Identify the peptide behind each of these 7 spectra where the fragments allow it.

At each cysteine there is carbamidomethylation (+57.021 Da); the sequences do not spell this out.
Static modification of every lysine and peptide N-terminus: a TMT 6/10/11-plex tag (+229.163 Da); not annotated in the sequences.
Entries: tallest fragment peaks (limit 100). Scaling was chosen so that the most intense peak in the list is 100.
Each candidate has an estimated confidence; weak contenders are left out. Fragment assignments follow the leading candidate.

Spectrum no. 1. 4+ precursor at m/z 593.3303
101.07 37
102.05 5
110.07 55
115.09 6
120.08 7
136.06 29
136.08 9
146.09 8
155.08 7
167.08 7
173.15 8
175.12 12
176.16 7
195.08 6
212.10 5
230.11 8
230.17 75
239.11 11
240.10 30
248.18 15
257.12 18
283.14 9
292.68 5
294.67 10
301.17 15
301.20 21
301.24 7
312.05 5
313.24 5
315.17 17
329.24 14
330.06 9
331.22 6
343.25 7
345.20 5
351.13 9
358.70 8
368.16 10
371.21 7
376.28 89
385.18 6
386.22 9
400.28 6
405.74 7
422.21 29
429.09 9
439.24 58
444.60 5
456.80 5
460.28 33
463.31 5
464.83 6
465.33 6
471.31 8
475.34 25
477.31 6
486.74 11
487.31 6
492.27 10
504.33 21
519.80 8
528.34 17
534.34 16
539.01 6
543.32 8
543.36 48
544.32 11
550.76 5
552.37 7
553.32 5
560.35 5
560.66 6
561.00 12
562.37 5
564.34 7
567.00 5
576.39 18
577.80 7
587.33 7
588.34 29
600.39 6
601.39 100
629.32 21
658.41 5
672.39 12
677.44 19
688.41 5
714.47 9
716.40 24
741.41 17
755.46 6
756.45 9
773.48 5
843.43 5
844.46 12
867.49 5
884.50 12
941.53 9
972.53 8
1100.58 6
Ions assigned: y1 at 376.28; y2 at 504.33; y3 at 601.39; y3++ at 301.20; y4 at 714.47; b1 at 329.24; b2 at 460.28; b3 at 588.34; b4 at 716.40; b5 at 844.46; y2-NH3 at 487.31; y3-NH3++ at 292.68; a1 at 301.24; a3 at 560.35; a4 at 688.41; int QQQ at 385.18; immonium Q at 101.07; tag ion at 230.17
Candidates, best first:
1. VMQQQQQATQQQLPQK, probability 99%
Bond coverage: 9 of 15; From protein: Splicing factor 3A subunit 1 (Sf3a1, D3ZQM0); Protein positions: 116-131

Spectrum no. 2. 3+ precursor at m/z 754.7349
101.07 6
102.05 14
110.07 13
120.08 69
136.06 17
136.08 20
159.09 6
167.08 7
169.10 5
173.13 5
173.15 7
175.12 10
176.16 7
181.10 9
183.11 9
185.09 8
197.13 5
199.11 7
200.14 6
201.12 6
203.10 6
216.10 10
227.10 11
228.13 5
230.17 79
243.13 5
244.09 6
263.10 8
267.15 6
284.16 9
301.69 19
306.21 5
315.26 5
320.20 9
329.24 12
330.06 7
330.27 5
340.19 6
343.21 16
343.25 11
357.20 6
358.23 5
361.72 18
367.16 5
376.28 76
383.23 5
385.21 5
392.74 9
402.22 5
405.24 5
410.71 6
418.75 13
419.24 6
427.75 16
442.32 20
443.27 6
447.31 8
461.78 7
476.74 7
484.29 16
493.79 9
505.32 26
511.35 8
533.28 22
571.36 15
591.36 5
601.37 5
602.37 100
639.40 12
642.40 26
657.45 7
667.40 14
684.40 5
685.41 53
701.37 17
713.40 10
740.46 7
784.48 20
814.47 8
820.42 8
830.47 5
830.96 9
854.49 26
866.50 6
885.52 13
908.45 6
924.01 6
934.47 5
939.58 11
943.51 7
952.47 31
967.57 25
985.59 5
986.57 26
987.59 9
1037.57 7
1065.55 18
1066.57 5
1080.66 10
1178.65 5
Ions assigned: y1 at 376.28; y2 at 505.32; y3 at 602.37; y3++ at 301.69; b1 at 329.24; b2 at 442.32; b6 at 952.47; b7 at 1065.55; y4-H3PO4 at 685.41; y4-H3PO4++ at 343.21; y5-H3PO4 at 784.48; y5-H3PO4++ at 392.74; y6-H3PO4 at 885.52; y6-H3PO4++ at 443.27; y7-H3PO4 at 986.57; y7-H3PO4++ at 493.79; b3-H3PO4 at 511.35; b4-H3PO4 at 639.40; b5-H3PO4 at 740.46; b5-H2O at 820.42; b6-H3PO4 at 854.49; b6-H2O at 934.47; b7-H3PO4 at 967.57; b8-H3PO4 at 1080.66; int TV-CO at 173.13; int TV-H2O at 183.11; int TT-H2O at 185.09; int PE-CO at 199.11; int NL-CO at 200.14; int TV at 201.12; int TT at 203.10; int TN at 216.10; int PE at 227.10; int NL at 228.13; immonium Q at 101.07; immonium E at 102.05; tag ion at 230.17
Candidates, best first:
1. VIS[Phospho]QTNLITTVT[Phospho]PEK, probability 98%
Bond coverage: 7 of 14

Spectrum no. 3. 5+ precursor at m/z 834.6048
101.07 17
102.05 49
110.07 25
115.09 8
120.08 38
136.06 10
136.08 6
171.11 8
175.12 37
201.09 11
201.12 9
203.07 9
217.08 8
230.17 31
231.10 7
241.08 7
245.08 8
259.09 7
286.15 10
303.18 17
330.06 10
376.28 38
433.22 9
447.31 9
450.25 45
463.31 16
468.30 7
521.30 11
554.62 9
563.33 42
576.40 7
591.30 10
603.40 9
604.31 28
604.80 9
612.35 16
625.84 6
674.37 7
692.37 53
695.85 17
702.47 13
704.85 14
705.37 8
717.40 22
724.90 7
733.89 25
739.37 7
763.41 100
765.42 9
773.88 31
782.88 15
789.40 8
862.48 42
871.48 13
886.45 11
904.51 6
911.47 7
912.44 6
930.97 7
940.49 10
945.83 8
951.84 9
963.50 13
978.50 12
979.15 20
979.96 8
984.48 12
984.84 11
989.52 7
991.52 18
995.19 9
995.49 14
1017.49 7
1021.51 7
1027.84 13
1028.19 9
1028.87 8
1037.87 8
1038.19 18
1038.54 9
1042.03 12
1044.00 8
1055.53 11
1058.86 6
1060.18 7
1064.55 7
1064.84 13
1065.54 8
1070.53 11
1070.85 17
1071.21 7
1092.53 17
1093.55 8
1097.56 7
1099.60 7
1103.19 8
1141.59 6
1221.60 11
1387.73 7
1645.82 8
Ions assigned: y1 at 175.12; y2 at 303.18; y3 at 450.25; y4 at 563.33; y5 at 692.37; y6 at 763.41; y7 at 862.48; y8 at 991.52; y13++ at 782.88; y18++ at 1042.03; y20++ at 1141.59; b4 at 604.31; b5 at 717.40; b8++ at 521.30; b9++ at 604.80; b11++ at 704.85; b16++ at 979.96; y2-NH3 at 286.15; y3-NH3 at 433.22; y5-H2O at 674.37; y13-H2O++ at 773.88; y17-H2O++ at 984.48; y19-NH3++ at 1097.56; b10-H3PO4++ at 612.35; b11-H2O++ at 695.85; b12-H2O++ at 739.37; b16-H3PO4++ at 930.97; int VA at 171.11; int AE at 201.09; int LS at 201.12; int SD at 203.07; int DE-CO at 217.08; int EE-CO at 231.10; int EE-H2O at 241.08; int DE at 245.08; int EE at 259.09; immonium Q at 101.07; immonium E at 102.05; immonium F at 120.08; tag ion at 230.17
Candidates, best first:
1. ESSAIPARS[Phospho]LSSS[Phospho]PQAQPPRPAELSDEEVAELFQR, probability 35%
2. ESSAIPARS[Phospho]LS[Phospho]SSPQAQPPRPAELSDEEVAELFQR, probability 30%
3. ESSAIPARS[Phospho]LSS[Phospho]SPQAQPPRPAELSDEEVAELFQR, probability 25%
Too few site-determining ions to place the modification firmly.
From protein: GRIP1-associated protein 1 (Gripap1, Q9JHZ4); Protein positions: 676-710

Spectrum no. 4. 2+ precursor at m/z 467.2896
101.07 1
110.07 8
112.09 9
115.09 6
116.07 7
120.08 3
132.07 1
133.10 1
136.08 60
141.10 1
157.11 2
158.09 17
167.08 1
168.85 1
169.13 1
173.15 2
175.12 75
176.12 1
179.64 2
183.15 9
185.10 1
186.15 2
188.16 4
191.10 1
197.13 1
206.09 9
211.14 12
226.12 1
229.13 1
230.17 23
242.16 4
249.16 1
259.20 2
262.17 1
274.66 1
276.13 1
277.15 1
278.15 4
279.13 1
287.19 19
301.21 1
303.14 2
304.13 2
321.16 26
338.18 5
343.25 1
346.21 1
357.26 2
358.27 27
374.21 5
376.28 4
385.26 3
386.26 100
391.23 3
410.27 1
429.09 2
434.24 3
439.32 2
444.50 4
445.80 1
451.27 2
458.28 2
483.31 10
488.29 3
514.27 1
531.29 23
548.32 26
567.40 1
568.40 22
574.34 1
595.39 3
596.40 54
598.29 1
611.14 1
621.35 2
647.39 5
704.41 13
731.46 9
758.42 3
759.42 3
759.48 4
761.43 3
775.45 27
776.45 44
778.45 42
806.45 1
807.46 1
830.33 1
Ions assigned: y6 at 647.39; b1 at 287.19; a1 at 259.20; parent-H2O++ at 458.28; tag ion at 230.17
Candidates, best first:
1. GLGM[Oxidation]VVL, probability 60%

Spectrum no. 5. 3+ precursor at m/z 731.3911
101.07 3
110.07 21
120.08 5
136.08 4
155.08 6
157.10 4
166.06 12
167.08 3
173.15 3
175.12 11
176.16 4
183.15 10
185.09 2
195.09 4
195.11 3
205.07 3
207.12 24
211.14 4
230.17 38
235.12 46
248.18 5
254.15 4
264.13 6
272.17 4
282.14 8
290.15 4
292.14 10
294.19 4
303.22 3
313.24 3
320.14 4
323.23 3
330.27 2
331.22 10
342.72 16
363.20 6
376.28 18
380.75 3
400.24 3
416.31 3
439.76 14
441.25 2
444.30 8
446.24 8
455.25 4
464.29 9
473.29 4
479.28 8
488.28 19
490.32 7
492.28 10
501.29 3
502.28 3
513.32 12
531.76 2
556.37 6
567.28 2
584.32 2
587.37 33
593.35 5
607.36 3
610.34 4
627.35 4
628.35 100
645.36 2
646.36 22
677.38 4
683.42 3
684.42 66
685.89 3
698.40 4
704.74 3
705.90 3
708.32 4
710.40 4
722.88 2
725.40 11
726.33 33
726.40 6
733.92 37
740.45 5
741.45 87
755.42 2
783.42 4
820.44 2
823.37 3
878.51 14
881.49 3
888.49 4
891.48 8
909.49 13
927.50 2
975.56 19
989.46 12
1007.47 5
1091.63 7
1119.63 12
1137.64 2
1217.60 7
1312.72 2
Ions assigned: y1 at 376.28; y2 at 490.32; y3 at 587.37; y3++ at 294.19; y4 at 684.42; y4++ at 342.72; y5 at 741.45; y6 at 878.51; y6++ at 439.76; y7 at 975.56; y7++ at 488.28; y9++ at 593.35; y12++ at 733.92; b1 at 331.22; b2 at 444.30; b4 at 726.33; b7 at 1007.47; b9 at 1217.60; y2-NH3 at 473.29; b3-H3PO4 at 513.32; b4-H3PO4 at 628.35; b4-H2O at 708.32; b5-H3PO4 at 725.40; b7-H3PO4 at 909.49; b7-H2O at 989.46; b9-H3PO4 at 1119.63; b11-H3PO4++ at 677.38; a1 at 303.22; a2 at 416.31; int GP at 155.08; int PS-CO at 157.10; int PS-H2O at 167.08; int PL-CO at 183.15; int PS at 185.09; int HG at 195.09; int PP at 195.11; int PH-CO at 207.12; int PL at 211.14; int PH at 235.12; int PPS-H2O at 264.13; int PPS at 282.14; int PHG at 292.14; int PPSPL at 492.28; int PLPHG at 502.28; immonium H at 110.07; tag ion at 230.17
Candidates, best first:
1. TLS[Phospho]DPPSPLPHGPPNK, probability 99%
Bond coverage: 11 of 15

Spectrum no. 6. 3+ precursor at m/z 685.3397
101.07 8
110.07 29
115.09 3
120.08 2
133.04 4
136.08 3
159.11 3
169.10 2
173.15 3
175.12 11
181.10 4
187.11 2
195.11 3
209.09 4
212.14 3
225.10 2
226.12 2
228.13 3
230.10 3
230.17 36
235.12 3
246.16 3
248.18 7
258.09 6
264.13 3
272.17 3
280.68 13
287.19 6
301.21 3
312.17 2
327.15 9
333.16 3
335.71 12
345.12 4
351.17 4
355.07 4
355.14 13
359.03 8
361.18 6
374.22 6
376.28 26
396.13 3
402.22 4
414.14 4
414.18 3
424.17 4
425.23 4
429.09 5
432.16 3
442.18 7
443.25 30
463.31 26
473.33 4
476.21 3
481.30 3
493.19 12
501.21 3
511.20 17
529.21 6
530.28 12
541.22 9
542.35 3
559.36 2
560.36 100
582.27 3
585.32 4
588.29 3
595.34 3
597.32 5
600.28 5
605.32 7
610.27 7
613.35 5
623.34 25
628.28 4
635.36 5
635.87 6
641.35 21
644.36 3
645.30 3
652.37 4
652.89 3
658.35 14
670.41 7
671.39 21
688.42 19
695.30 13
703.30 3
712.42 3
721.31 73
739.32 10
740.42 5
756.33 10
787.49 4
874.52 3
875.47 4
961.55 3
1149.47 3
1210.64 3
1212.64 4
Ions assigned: y1 at 376.28; y2 at 463.31; y3 at 560.36; y3++ at 280.68; y4 at 688.42; y5 at 787.49; y6 at 874.52; y7 at 961.55; y10++ at 658.35; b1 at 287.19; b2 at 374.22; b3 at 541.22; b5 at 739.32; y3-H2O at 542.35; y3-NH3++ at 272.17; y4-H2O at 670.41; y4-NH3 at 671.39; y4-H2O++ at 335.71; b3-H3PO4 at 443.25; b5-H3PO4 at 641.35; b5-H2O at 721.31; int SV-CO at 159.11; int SV-H2O at 169.10; int SV at 187.11; int PP at 195.11; int QP at 226.12; int VQ at 228.13; int PC-CO at 230.10; int PC at 258.09; int PCS at 345.12; int PPC at 355.14; int PCSS at 432.16; int PPCS at 442.18; int PPCSS at 529.21; int PPCSSV at 628.28; immonium Q at 101.07; immonium C(cam) at 133.04; tag ion at 230.17
Candidates, best first:
1. GSS[Phospho]PTPPCSSVQPSK, probability 98%
Bond coverage: 11 of 14

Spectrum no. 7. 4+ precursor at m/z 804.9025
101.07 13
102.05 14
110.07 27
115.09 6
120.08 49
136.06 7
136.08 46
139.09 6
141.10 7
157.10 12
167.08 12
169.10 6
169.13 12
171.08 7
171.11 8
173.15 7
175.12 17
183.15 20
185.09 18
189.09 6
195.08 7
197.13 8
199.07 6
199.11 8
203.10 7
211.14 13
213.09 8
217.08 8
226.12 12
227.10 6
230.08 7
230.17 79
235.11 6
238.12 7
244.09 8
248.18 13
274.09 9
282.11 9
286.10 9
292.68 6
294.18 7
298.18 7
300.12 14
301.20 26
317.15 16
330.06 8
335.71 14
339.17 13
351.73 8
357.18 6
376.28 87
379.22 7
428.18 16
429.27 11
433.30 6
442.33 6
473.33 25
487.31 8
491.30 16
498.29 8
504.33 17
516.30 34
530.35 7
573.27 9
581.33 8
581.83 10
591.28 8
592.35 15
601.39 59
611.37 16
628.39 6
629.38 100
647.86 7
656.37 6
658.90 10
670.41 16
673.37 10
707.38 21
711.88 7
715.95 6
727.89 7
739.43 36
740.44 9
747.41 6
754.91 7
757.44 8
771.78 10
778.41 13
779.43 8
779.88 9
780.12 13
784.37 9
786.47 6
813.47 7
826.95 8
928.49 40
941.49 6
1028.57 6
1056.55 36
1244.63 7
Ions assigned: y1 at 376.28; y2 at 504.33; y3 at 601.39; y3++ at 301.20; b2 at 429.27; b3 at 516.30; b4 at 629.38; b6 at 813.47; b7 at 928.49; b8 at 1056.55; y2-NH3 at 487.31; y3-NH3++ at 292.68; y4-H3PO4 at 670.41; y4-H3PO4++ at 335.71; y5-H3PO4 at 757.44; y5-H3PO4++ at 379.22; b3-H2O at 498.29; b4-H2O at 611.37; int PSD-H2O at 282.11; int SLP at 298.18; int PSD at 300.12; int PTGT at 357.18; int PSDQ at 428.18; int PTGTFS at 591.28; immonium Q at 101.07; immonium F at 120.08; tag ion at 230.17
Candidates, best first:
1. AQSLPSDQPTGTFSPLTTSDTSS[Phospho]PQK, probability 90%
Bond coverage: 9 of 25; From protein: non-specific serine/threonine protein kinase (Pak6, A0ABK0LCF1); Protein positions: 306-331

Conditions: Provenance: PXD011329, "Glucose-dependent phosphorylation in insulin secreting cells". Derived from Rattus norvegicus. The study asks how glucose stimulation changes protein phosphorylation and kinase activity over time in insulin-secreting rat beta-cells. INS-1E cells were exposed to high glucose (16.7 mM) or kept at low glucose (2.5 mM) for 5, 30 and 60 min. Samples were TMT10plex-multiplexed, so each run holds several conditions, and both phospho-enriched and non-enriched fractions were analysed. Digestion was done with trypsin. What were the spectra measured on? LTQ Orbitrap Elite.